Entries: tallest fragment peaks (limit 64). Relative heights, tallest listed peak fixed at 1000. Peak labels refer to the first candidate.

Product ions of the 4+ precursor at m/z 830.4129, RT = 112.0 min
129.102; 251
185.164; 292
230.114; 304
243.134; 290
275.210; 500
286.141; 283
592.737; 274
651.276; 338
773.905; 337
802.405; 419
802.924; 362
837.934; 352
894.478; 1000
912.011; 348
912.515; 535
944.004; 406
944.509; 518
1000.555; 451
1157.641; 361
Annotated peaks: 275.210 -> y2 +KK | 1157.641 -> y10 | 773.905 -> y13^2 +EM(ox)L | 837.934 -> y15^2 +AG | 894.478 -> y16^2 +L | 944.004 -> y17^2 +V | 1000.555 -> y18^2 +I | 230.114 -> b2 +TQ | 129.102 -> y1-H2O | 912.011 -> y17-CH4SO^2 | 286.141 -> int. EVG | 912.515 -> y17-CH4SO^2 M+1 | 944.509 -> y17^2 M+1
Candidates, best first:
1) TQDEEVGDGTTSVIVLAGEM(ox)LHVAEAFIDKK - 90%
Theoretical neutral mass: 3317.6337 Da
Matched intensity: 74%
Measured neutral mass: 3317.622 Da
Order not shown by the fragments: T1-Q2, D3-V13, A17-G18, E19-L21, H22-D29

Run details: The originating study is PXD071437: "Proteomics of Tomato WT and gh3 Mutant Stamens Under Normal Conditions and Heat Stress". Biological source: Solanum lycopersicum. Recorded for this sample: strain: Micro-Tom; material: stamens from 10 mm floral buds. Digestion of the proteins employed trypsin. Measured on Q Exactive.